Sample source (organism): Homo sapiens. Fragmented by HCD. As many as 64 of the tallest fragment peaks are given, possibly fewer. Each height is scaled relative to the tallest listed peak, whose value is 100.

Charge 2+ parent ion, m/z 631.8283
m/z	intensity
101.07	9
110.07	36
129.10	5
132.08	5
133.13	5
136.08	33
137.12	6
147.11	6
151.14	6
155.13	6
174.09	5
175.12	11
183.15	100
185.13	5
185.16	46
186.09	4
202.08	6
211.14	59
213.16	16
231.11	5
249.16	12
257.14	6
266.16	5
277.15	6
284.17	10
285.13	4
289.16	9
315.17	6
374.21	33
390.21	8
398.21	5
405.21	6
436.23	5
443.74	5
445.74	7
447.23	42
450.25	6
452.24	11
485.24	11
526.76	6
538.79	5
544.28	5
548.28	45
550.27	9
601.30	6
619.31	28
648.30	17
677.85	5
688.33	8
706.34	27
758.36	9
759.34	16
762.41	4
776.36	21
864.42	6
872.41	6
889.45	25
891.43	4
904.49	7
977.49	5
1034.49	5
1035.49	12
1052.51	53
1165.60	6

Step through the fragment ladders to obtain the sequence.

Precursor at m/z 631.8283 and 2+, hence neutral mass 1261.642 Da.

y ions: C-terminus first, starting mass water plus a proton (19.018):
y1 147.11: +128.09 = K
y2 284.17: +137.06 = H
y3 398.21: +114.04 = N
y4 485.24: +87.03 = S
y5 648.30: +163.06 = Y
y6 776.36: +128.06 = Q
y7 889.45: +113.09 = L/I
y8 1052.51: +163.06 = Y
y9 1165.60: +113.09 = L/I
From the final y ion to the full peptide (MH+): 97.05 = P

b fragments, read from the N-terminus, starting with one proton (1.007):
b2 211.14: +210.13 = tentatively L/I + P, order unknown
b3 374.21: +163.07 = Y

With a calculated mass of 1261.646 Da, PIYIQYSNHK is the matched peptide. The ladders do not distinguish L from I.

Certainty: 0.99
Annotated peaks: 147.11 (y(1)), 284.17 (y(2)), 398.21 (y(3)), 485.24 (y(4)), 648.30 (y(5)), 776.36 (y(6)), 889.45 (y(7)), 1052.51 (y(8)), 526.76 (y(8) 2+), 1165.60 (y(9)), 211.14 (b(2)), 374.21 (b(3)), 129.10 (y(1)-H2O), 266.16 (y(2)-H2O), 758.36 (y(6)-H2O), 759.34 (y(6)-NH3), 872.41 (y(7)-NH3), 1035.49 (y(8)-NH3), 183.15 (a(2)), 174.09 (SN-CO internal), 202.08 (SN internal), 249.16 (IY-CO internal), 277.15 (IY internal), 405.21 (YIQ internal), 101.07 (imm Q), 110.07 (imm H), 136.08 (imm Y)